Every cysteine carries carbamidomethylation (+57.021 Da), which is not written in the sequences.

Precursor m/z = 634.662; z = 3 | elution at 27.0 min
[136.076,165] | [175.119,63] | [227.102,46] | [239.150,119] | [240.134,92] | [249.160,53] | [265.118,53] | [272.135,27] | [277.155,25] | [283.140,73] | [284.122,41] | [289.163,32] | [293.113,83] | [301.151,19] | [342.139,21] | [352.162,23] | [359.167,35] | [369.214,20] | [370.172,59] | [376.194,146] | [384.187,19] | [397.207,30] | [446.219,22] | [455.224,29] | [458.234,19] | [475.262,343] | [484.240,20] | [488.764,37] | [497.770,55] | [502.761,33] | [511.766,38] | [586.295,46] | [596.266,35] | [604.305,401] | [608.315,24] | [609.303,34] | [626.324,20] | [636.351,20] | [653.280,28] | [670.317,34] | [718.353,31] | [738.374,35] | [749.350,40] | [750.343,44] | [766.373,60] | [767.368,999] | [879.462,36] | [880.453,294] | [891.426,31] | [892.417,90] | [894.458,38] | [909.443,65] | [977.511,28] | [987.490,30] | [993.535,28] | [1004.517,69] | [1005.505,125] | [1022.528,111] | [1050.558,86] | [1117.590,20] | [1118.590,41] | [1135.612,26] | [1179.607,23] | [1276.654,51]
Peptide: QKPGQSPEGLIYEVSNR (confidence 0.99)
Molecular formula: C82H132N24O28
Calculated monoisotopic mass: 1900.9643 Da
Protein: Ig-like domain-containing protein (A0A452TS39)
Neutral mass: 1900.964 Da
Matched peaks: imm(Y) at 136.08, y(1) at 175.12, PE internal at 227.10, b(2)-18 at 239.15, b(2)-17 at 240.13, IY-28 internal at 249.16, YE-28 internal at 265.12, y(2)-17 at 272.14, IY internal at 277.16, PGQ internal at 283.14, PEG internal at 284.12, y(2) at 289.16, YE internal at 293.11, VSN internal at 301.15, y(3)-17 at 359.17, PGQS internal at 370.17, y(3) at 376.19, y(6)^2 at 384.19, PEGL internal at 397.21, b(9)-18^2 at 446.22, b(9)^2 at 455.22, y(4)-17 at 458.23, y(4) at 475.26, b(10)-18^2 at 502.76, b(10)^2 at 511.77, y(5)-18 at 586.30, PGQSPE internal at 596.27, y(5) at 604.31, b(6)-18 at 608.32, b(6)-17 at 609.30, b(6) at 626.32, y(6)-18 at 749.35, y(6)-17 at 750.34, y(14)-17^2 at 766.37, y(6) at 767.37, y(7) at 880.45, b(9)-18 at 891.43, b(9)-17 at 892.42, b(9) at 909.44, y(8) at 993.54, b(10)-18 at 1004.52, b(10)-17 at 1005.51, b(10) at 1022.53, y(9) at 1050.56, b(11)-18 at 1117.59, b(11)-17 at 1118.59, b(11) at 1135.61, y(10) at 1179.61, y(11) at 1276.65

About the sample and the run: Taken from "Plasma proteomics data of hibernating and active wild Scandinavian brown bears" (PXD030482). Taxonomy: Ursus arctos arctos. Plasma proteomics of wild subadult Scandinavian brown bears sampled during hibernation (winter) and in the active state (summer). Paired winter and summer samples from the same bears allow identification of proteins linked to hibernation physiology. Experimental condition: material: blood plasma (EDTA); extract: 50K MWCO filter permeate. Peptides were generated by digestion with trypsin. MS instrument: Q Exactive HF | fragmentation: HCD.